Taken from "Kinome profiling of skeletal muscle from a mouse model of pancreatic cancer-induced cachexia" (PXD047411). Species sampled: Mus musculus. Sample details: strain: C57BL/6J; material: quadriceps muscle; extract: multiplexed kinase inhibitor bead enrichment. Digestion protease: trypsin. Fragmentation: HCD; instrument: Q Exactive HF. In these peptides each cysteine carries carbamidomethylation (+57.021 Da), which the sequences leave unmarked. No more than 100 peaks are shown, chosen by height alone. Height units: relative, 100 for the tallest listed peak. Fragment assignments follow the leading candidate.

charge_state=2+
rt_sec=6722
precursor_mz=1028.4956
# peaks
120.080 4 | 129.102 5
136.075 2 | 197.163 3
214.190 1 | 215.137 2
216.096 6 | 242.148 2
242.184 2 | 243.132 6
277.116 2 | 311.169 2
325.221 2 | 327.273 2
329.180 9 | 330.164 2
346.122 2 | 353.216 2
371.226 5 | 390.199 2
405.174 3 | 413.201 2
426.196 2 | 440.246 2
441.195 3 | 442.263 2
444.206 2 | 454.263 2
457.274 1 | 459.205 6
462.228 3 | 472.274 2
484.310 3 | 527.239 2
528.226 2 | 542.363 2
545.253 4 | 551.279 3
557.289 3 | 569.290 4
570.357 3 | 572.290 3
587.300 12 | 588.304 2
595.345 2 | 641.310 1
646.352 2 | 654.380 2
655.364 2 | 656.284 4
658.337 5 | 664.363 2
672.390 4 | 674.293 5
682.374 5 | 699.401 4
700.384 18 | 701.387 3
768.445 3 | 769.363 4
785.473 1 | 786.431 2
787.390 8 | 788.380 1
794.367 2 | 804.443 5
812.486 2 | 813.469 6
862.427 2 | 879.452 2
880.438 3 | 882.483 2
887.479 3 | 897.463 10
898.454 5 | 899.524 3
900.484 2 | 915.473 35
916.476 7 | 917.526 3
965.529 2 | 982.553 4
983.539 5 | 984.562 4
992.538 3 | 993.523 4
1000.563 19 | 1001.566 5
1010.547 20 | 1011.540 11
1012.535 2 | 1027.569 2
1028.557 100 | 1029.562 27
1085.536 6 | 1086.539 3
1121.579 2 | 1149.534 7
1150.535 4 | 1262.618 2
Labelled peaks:
m/z 462.228: y4
m/z 646.352: y6
m/z 1149.534: y10
m/z 1262.618: y11
m/z 243.132: b2
m/z 390.199: b3
m/z 794.367: b6
m/z 129.102: y1-H2O
m/z 1085.536: y10-CH4SO
m/z 215.137: a2
m/z 120.080: Imm-F
m/z 1086.539: y10-CH4SO iso1
m/z 1150.535: y10 iso1
Proposed peptide: IEFEQFLPMM(ox)QAISNNK
Est. probability: 55%
Other possibilities: IEFEQFLPM(ox)MQAISNNK (35%)
The fragments leave the site open.
Source protein: Myosin light chain 1/3, skeletal muscle isoform (Myl1, P05977)
Position in protein: 102-118
Organism: Mus musculus
Measured neutral mass: 2054.977 Da